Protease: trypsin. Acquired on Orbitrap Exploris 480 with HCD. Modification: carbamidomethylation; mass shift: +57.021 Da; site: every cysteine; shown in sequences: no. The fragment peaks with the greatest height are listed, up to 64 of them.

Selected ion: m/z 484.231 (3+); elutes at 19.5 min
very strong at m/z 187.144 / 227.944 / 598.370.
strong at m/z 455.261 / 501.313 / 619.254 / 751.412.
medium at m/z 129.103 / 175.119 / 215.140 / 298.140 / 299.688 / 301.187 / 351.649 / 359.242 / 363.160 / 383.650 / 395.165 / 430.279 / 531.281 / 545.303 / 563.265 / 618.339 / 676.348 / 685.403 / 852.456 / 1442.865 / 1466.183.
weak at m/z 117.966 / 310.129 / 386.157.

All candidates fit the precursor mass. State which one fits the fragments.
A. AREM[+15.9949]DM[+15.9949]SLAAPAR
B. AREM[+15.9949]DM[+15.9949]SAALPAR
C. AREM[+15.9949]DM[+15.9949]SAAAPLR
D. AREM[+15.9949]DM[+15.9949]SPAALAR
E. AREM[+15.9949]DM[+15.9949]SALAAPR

Option: D; peptide: AREM[+15.9949]DM[+15.9949]SPAALAR.

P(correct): 0.99
Annotated peaks: 598.370 y6, 501.313 y5, 619.254 b5, 430.279 y4, 299.688 y6(2+), 685.403 y7, 175.119 y1, 359.242 y3, 383.650 b6(2+), 310.129 b5(2+)